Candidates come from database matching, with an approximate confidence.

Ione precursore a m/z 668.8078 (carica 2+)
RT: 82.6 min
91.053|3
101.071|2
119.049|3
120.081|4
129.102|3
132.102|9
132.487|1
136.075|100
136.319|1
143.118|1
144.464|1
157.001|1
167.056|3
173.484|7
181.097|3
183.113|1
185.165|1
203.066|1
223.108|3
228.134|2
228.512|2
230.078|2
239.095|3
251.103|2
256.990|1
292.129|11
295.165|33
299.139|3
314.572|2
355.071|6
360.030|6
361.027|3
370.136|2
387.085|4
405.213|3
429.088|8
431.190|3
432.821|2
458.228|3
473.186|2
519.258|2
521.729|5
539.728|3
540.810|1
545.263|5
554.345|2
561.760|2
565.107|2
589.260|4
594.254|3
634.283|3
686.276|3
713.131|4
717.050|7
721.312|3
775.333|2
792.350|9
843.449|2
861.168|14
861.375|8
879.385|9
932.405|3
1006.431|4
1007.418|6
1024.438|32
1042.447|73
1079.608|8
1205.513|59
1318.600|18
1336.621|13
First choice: YQLNDSASYYL
Estimated confidence: 0.99
Modifications: none
Chemical formula: C61H85N13O21
Theoretical neutral mass: 1335.5983 Da
Precursor mass error: +2.1 ppm
Share of listed intensity explained: 68%
Cleavages seen: 9 of 10
Precursor neutral mass: 1335.601 Da
Peak labels: 136.08 = Imm-Y; 1042.45 = b9; 1205.51 = b10; 295.17 = y2; 1024.44 = b9-H2O; 292.13 = b2; 792.35 = b7; 132.10 = y1; 879.39 = b8; 861.38 = b8-H2O; 545.26 = y4; 721.31 = b6; 405.21 = b3; 458.23 = y3; 634.28 = b5; 932.41 = y8; 223.11 = internal SY-CO; 228.13 = internal LN; 101.07 = Imm-Q; 775.33 = b7-NH3; 519.26 = b4; 251.10 = internal SY; 230.08 = internal ND; 203.07 = internal DS

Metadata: The sample originates from Homo sapiens. The sample: run type: fraction series; strain: SK-N-MC expressing HLA-A*02:01; material: cells; health: Ewing sarcoma; treatment: untreated; extract: HLA class I peptides (bb7.2 immunoprecipitation); fraction: 3. No protease was added before measurement. Analysis was carried out on Orbitrap Fusion.